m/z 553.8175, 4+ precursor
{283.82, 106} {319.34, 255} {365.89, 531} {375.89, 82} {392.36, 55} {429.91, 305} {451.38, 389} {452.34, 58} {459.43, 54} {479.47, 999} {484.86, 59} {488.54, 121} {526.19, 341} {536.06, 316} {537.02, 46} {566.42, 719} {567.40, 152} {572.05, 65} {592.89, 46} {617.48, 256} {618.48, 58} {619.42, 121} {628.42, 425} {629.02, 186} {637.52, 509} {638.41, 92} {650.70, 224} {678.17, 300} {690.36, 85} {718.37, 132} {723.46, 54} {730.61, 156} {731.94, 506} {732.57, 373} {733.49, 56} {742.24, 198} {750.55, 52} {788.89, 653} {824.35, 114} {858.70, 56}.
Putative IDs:
1. [TMTpro]-SPAGLQVLNDYLADK[TMTpro] [secure, 99%]
Formula: C87[13C]14H164N20[15N]4O30
Bond coverage: 12 of 14
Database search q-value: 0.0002
Protein match: Elongation factor 1-beta (EEF1B2, P24534)
Position in protein: 8-22
Species: Homo sapiens
Neutral mass: 2211.241 Da
Order not shown by the fragments: P2-G4
Peak identities: y2++ 283.82, y3++ 319.34, y4++ 375.89, b1 392.36, y1 451.38, y1 iso1 452.34, b7++ 479.47, b8++ 536.06, y2 566.42, y2 iso1 567.40, y7++ 572.05, b9++ 592.89, b4 617.48, b4 iso1 618.48, y8-H2O++ or y3-H2O 619.42, y8++ 628.42, y3 637.52, y3 iso1 638.41, b10++ 650.70, y9++ 678.17, b5 730.61, b11++ 731.94, y10++ 742.24, y4 750.55, b12++ 788.89, b13++ 824.35, b6 858.70

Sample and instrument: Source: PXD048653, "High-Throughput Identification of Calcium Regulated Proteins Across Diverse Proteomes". Material from Homo sapiens was analysed. Recorded for this sample: strain: HEK293T; material: cell lysate, soluble fraction after heating; treatment: thermal gradient 42-62 °C (PISA). Digestion enzyme: trypsin. Instrument: Orbitrap Eclipse, CID. Fragment tolerance: 0.5 m/z.